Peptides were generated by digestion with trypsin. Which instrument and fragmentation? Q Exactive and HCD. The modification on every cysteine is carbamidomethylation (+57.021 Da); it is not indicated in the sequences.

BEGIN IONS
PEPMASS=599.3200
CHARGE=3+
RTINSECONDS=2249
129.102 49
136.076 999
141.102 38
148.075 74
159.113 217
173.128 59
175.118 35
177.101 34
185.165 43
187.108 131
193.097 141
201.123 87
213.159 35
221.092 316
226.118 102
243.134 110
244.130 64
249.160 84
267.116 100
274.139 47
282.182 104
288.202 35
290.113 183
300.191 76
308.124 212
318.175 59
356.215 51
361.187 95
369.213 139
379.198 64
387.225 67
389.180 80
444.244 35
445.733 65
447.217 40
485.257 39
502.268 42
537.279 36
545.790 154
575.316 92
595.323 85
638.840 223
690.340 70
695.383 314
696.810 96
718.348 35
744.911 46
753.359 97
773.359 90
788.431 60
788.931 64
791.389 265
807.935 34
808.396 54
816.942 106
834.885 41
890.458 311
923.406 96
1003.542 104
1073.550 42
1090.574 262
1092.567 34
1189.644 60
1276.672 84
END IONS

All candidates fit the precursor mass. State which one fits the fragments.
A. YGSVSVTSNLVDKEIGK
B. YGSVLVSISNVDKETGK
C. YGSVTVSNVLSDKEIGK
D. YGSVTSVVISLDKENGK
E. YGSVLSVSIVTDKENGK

The answer is E, YGSVLSVSIVTDKENGK.

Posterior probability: 0.99
Assigned peaks: 318.175 [y3]; 447.217 [y4]; 575.316 [y5]; 690.340 [y6]; 791.389 [y7]; 890.458 [y8]; 445.733 [y8++]; 1003.542 [y9]; 1090.574 [y10]; 545.790 [y10++]; 1189.644 [y11]; 595.323 [y11++]; 1276.672 [y12]; 638.840 [y12++]; 695.383 [y13++]; 744.911 [y14++]; 788.431 [y15++]; 816.942 [y16++]; 221.092 [b2]; 308.124 [b3]; 129.102 [y1-H2O]; 187.108 [y2-NH3]; 1073.550 [y10-NH3]; 537.279 [y10-NH3++]; 807.935 [y16-H2O++]; 290.113 [b3-H2O]; 389.180 [b4-H2O]; 193.097 [a2]; 173.128 [int(LS-CO)]; 185.165 [int(VL-CO)]; 201.123 [int(LS)]; 213.159 [int(VL)]; 244.130 [int(DK)]; 274.139 [int(SVS)]; 282.182 [int(SVL-H2O)]; 300.191 [int(SVL)]; 387.225 [int(SVLS)]; 444.244 [int(VTDK)]; 136.076 [Imm-Y]; 788.931 [y15++ 13C]